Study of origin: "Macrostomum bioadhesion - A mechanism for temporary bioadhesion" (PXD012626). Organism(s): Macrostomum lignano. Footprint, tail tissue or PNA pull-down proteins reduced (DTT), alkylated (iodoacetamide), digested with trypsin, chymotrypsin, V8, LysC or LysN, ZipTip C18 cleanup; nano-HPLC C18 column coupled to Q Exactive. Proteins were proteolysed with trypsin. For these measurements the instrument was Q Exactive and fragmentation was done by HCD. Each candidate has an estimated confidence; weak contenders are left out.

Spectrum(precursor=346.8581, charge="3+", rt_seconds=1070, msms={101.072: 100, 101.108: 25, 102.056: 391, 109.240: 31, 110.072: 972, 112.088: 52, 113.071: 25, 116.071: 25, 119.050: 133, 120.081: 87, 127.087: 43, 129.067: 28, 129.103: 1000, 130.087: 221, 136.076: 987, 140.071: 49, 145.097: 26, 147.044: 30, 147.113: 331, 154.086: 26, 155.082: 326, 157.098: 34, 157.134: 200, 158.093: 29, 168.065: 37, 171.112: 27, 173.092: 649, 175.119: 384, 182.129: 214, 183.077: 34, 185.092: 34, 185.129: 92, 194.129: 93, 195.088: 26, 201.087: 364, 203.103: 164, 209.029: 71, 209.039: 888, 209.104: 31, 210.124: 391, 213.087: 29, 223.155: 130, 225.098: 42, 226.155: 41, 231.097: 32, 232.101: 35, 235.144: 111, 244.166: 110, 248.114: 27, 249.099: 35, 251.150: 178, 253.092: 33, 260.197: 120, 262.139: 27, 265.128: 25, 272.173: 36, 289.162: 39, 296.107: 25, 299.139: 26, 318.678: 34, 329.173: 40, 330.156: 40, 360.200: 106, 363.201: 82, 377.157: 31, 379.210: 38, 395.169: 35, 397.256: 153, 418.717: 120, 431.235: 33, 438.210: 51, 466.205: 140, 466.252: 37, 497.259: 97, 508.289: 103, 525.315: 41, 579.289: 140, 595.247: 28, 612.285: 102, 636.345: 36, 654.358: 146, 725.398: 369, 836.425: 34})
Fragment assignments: y1 at 147.113, y2 at 260.197, y3 at 397.256, y4 at 525.315, y5 at 654.358, y6 at 725.398, y6++ at 363.201, b2 at 185.129, y1-H2O at 129.103, y1-NH3 at 130.087, y4-NH3 at 508.289, y5-H2O at 636.345, y5-H2O++ at 318.678, y7-H2O at 836.425, y7-H2O++ at 418.717, a2 at 157.134, int. EQH-H2O at 377.157, int. QHI at 379.210, int. EQH at 395.169, int. AEQH at 466.205, immonium Q at 101.072, immonium K at 101.108, immonium E at 102.056, immonium H at 110.072
Proposed peptides:
1) IAEAEQHIK [firm]
Formula: C45H75N13O15
Calculated mass: 1037.5506 Da
Share of listed intensity explained: 41%
Cleavages seen: 7 of 8
Precursor neutral mass: 1037.552 Da